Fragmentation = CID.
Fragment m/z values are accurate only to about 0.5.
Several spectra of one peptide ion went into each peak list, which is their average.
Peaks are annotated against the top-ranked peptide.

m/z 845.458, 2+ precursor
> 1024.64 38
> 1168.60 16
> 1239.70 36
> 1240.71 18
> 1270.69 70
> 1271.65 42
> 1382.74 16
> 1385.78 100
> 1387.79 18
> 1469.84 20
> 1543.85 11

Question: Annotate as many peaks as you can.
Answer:
* 1024.64 = y6
* 1270.69 = y8 +FV
* 1168.60 = b7
* 1239.70 = b8 +A
* 1240.71 = b8 M+1
* 1271.65 = y8 M+1

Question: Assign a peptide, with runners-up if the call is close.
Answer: [iTRAQ8plex]-DFVC[Carbamidomethyl]VENAK[iTRAQ8plex]
Chance of being right: 0.99
Alternative assignments: none in contention

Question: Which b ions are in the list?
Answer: b7 and b8.

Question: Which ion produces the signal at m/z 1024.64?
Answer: The peak at m/z 1024.64 is the ion y6, which here means the last 6 residues (CVENAK), charge 1+.

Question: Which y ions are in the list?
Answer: y6 and y8.